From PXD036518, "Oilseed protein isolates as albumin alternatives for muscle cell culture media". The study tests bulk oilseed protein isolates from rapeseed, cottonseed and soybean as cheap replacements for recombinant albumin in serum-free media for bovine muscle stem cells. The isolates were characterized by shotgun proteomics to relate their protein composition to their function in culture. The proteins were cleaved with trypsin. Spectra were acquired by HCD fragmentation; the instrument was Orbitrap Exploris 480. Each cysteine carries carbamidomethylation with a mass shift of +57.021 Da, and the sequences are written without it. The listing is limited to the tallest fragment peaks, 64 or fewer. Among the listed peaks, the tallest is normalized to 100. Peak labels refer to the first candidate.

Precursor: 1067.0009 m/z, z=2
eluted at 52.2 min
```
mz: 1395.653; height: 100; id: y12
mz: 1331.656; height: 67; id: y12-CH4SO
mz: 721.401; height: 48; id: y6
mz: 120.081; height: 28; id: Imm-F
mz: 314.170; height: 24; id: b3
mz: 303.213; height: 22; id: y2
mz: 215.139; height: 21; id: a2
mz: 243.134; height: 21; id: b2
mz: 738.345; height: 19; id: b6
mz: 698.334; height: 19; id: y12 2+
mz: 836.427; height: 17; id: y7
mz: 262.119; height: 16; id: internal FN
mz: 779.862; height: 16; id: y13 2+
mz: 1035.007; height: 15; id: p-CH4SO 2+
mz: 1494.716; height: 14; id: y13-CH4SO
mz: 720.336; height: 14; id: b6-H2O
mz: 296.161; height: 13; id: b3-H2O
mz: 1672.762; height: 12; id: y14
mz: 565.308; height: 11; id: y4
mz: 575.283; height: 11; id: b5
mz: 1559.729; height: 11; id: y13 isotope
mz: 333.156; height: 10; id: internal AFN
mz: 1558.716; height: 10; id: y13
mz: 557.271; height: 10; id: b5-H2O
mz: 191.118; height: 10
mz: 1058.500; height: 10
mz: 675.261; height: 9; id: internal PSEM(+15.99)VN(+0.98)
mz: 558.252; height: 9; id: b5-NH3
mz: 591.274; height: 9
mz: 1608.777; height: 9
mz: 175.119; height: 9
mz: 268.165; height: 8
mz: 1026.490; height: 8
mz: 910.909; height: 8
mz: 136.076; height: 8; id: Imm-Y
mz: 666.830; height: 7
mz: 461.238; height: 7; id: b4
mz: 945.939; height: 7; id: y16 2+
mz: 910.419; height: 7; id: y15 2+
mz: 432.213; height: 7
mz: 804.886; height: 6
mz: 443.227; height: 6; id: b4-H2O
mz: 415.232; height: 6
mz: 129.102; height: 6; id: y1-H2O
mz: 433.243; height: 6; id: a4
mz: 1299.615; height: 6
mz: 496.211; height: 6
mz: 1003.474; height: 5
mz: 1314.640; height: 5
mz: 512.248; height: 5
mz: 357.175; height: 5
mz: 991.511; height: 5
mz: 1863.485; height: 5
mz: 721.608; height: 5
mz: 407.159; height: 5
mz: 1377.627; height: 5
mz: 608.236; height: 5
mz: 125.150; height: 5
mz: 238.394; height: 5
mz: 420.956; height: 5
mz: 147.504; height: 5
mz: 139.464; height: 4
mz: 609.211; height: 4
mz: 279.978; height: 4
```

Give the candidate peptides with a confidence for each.
  ELAFNYPSEM(+15.99)VN(+0.98)GVFDRK: 95%

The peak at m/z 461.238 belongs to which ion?
Ion b4 is the peak at m/z 461.238: the first 4 residues (ELAF), charge 1+.

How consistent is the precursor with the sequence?
A theoretical m/z of 1067.0015 puts the error at -0.6 ppm.

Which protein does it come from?
Cupin type-1 domain-containing protein (LOC100787186, I1L860, Glycine max), residues 467 to 484.

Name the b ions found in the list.
b2, b3, b4, b5 and b6.